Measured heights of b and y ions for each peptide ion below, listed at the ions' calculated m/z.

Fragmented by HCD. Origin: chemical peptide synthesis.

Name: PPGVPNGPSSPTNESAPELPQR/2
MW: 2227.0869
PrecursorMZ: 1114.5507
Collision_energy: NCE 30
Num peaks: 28
175.119 10 y1+
252.134 12 b3+
351.203 84 b4+
400.230 34 y3+
513.314 28 y4+
562.298 9 b6+
619.320 6 b7+
739.410 41 y6+
810.447 8 y7+
833.905 11 y16++
890.437 5 b10+
897.479 15 y8+
939.453 100 y18++
988.987 6 y19++
1017.498 14 y20++
1026.521 5 y9+
1066.024 38 y21++
1140.564 8 y10+
1241.612 4 y11+
1338.665 33 y12+
1425.697 11 y13+
1489.692 12 b16+
1609.782 15 y15+
1666.803 18 y16+
1715.787 6 b18+
1780.846 5 y17+
1828.871 6 b19+
1877.899 40 y18+

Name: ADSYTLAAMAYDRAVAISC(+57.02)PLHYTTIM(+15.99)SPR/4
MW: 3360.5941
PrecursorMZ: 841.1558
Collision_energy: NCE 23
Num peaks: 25
175.119 7 y1+
187.071 14 b2+
272.172 4 y2+
274.103 14 b3+
538.214 4 b5+
561.274 9 y9++
651.298 4 b6+
666.342 5 y11++
746.358 4 y12++
789.724 12 y20+++
789.874 4 y13++
813.403 31 y21+++
821.419 10 y7+
846.416 4 y14++
857.083 19 y22+++
880.763 49 y23+++
881.417 73 b24+++
881.934 18 y15++
904.442 100 y24+++
931.469 7 y16++
942.136 62 y25+++
975.819 83 y26+++
984.482 10 y8+
1030.173 13 y27+++
1059.184 12 y28+++

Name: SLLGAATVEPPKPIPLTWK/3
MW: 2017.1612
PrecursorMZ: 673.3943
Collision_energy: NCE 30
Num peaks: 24
147.113 12 y1+
201.123 95 b2+
314.207 17 b3+
333.192 15 y2+
371.229 8 b4+
434.240 8 y3+
442.266 3 b5+
513.303 3 b6+
540.334 2 y9++
588.861 57 y10++
614.351 2 b7+
644.377 33 y5+
653.382 6 y11++
702.916 4 y12++
753.440 26 y13++
788.958 33 y14++
824.477 23 y15++
852.988 100 y16++
854.513 21 y7+
909.530 54 y17++
1079.661 8 y9+
1176.714 46 y10+
1305.757 8 y11+
1404.825 3 y12+

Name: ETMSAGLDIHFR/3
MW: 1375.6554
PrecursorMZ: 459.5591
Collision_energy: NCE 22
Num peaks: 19
175.119 2 y1+
230.127 1 y3++
231.098 5 b2+
286.669 7 y4++
322.187 5 y2+
344.182 8 y5++
362.138 1 b3+
400.724 6 y6++
429.235 79 y7++
464.754 62 y8++
508.270 100 y9++
572.330 5 y4+
573.790 35 y10++
624.314 4 y11++
687.357 14 y5+
800.441 2 y6+
857.463 6 y7+
928.500 2 y8+
1015.532 1 y9+

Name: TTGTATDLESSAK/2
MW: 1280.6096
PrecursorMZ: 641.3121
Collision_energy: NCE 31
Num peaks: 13
147.113 18 y1+
203.103 44 b2+
260.124 11 b3+
361.172 9 b4+
392.214 17 y4+
521.257 14 y5+
540.264 6 y11++
634.341 21 y6+
749.368 24 y7+
850.415 52 y8+
921.452 48 y9+
1022.500 16 y10+
1079.521 100 y11+

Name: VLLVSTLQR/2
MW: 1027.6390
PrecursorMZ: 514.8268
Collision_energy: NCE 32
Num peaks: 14
175.119 8 y1+
213.160 92 b2+
302.674 1 y5++
303.178 3 y2+
326.244 26 b3+
352.208 1 y6++
408.751 1 y7++
416.262 5 y3+
425.312 2 b4+
517.309 11 y4+
604.341 89 y5+
703.410 75 y6+
816.494 100 y7+
929.578 9 y8+

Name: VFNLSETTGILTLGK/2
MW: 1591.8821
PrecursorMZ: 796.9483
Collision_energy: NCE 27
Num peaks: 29
147.113 2 y1+
204.134 15 y2+
247.144 22 b2+
317.218 11 y3+
361.187 63 b3+
418.266 18 y4+
474.271 13 b4+
531.350 16 y5+
560.316 1 y11++
561.303 3 b5+
616.858 1 y12++
644.434 4 y6+
673.880 2 y13++
690.346 3 b6+
701.456 18 y7+
747.414 3 y14++
791.393 2 b7+
802.503 18 y8+
892.441 1 b8+
903.551 35 y9+
949.463 2 b9+
1032.594 34 y10+
1062.547 3 b10+
1119.626 100 y11+
1175.631 1 b11+
1232.710 24 y12+
1276.678 1 b12+
1346.753 27 y13+
1493.821 1 y14+

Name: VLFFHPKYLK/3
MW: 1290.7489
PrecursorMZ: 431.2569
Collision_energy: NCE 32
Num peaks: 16
147.113 33 y1+
213.160 18 b2+
260.197 12 y2+
324.708 4 y5++
360.228 1 b3+
371.208 6 b6++
393.237 40 y6++
423.260 22 y3+
466.771 15 y7++
540.305 30 y8++
551.355 12 y4+
596.847 13 y9++
648.408 100 y5+
785.467 20 y6+
932.535 10 y7+
1079.604 1 y8+

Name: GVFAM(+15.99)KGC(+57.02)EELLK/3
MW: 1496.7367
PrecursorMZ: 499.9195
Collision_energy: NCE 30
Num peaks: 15
147.113 25 y1+
157.097 27 b2+
260.197 16 y2+
304.166 3 b3+
373.281 6 y3+
488.760 12 y8++
502.324 4 y4+
562.278 50 y9++
597.797 62 y10++
631.366 2 y5+
671.331 100 y11++
791.397 5 y6+
848.418 34 y7+
976.513 20 y8+
1123.549 2 y9+

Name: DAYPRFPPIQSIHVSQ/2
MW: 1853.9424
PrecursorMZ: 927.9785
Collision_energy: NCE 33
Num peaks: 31
147.076 23 y1+
187.071 5 b2+
234.108 11 y2+
333.177 3 y3+
350.135 15 b3+
470.236 49 y4+
472.735 12 b8++
529.277 5 b9++
553.304 2 y10++
583.320 4 y5+
593.306 20 b10++
603.289 16 b5+
636.822 27 b11++
670.352 8 y6+
693.364 2 b12++
704.888 4 y12++
750.357 21 b6+
753.415 12 y13++
761.894 100 b13++
798.410 3 y7+
811.428 24 b14++
834.946 3 y14++
847.410 6 b7+
854.944 19 b15++
870.465 9 y15++
1008.547 4 y9+
1057.547 33 b9+
1105.600 8 y10+
1185.605 15 b10+
1272.637 34 b11+
1385.721 59 b12+